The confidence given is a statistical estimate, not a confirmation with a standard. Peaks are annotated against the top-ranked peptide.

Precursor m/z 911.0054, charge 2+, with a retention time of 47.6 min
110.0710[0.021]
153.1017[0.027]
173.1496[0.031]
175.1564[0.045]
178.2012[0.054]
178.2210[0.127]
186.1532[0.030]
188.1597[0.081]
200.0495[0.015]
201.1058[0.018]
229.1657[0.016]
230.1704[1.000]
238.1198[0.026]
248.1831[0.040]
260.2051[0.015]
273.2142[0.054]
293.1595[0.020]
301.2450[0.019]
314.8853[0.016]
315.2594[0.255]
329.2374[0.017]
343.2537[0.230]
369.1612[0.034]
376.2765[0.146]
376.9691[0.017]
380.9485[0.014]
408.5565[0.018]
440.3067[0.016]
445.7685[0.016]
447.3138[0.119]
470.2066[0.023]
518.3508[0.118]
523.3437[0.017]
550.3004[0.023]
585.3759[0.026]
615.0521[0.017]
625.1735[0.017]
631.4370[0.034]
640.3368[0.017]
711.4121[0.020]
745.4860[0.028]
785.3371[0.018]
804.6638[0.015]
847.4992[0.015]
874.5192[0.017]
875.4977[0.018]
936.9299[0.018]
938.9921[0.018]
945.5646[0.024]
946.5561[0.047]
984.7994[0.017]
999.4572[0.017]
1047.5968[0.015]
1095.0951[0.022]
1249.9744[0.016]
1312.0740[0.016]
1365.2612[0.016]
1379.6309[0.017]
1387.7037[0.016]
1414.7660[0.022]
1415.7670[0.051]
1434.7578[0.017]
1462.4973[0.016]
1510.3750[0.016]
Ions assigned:
- 230.1704: whole tag
- 315.2594: a1
- 343.2537: b1
- 376.2765: y1
- 440.3067: b2
- 447.3138: y2
- 518.3508: y3
- 631.4370: y4
- 711.4121: b5-CH4SO
- 745.4860: y5
- 874.5192: y6
- 945.5646: y7
- 1414.7660: y12-CH4SO
Plausible peptides:
1. (tmt)-LPMGM(ox)TAENLAAK(tmt): 50%
2. (tmt)-LPM(ox)GMTAENLAAK(tmt): 45%
The site of the modification is ambiguous.
Protein: 3-ketoacyl-CoA thiolase, mitochondrial (Acaa2, Q8BWT1)

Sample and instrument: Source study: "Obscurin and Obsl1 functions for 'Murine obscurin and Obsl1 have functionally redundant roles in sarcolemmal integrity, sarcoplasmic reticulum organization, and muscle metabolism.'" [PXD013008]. Species sampled: Mus musculus. Digested with trypsin. Acquired on LTQ Orbitrap Elite with HCD.